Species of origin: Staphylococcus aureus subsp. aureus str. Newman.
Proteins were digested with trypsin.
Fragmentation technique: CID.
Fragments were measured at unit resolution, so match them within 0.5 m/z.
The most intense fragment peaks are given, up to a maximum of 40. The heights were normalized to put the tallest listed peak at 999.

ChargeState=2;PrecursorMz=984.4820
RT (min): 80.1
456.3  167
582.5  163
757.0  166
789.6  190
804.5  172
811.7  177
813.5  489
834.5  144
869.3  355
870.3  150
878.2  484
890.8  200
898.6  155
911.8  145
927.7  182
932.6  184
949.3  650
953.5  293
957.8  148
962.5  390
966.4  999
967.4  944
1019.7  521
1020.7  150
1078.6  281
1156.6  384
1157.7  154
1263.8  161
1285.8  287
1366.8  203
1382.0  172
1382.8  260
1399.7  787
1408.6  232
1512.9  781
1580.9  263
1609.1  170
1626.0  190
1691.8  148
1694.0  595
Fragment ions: y7 (789.6); y8 +T (890.8); y9 +E (1019.7); y11 +E(+21.98)D (1285.8); y12 +N (1399.7); y13 +L (1512.9); y13 2+ (757.0); y14 +I (1626.0); y14 2+ (813.5); y15 2+ +E (878.2); y16 2+ +V (927.7); b4 (456.3); b7 +LNE(+21.98) (834.5); b9 +DE (1078.6); b14 (1580.9); b15 +L (1694.0); y12-NH3 (1382.8); y14-H2O 2+ (804.5); y15-H2O 2+ (869.3); b8-NH3 (932.6); b11-NH3 (1263.8); y9 isotope (1020.7)
Candidate: NVEILNEDETTQTALQK with a sodium ion in place of a proton (+21.982 Da); the site is not settled
Confidence in the match: 0.90
Measured neutral mass: 1966.949 Da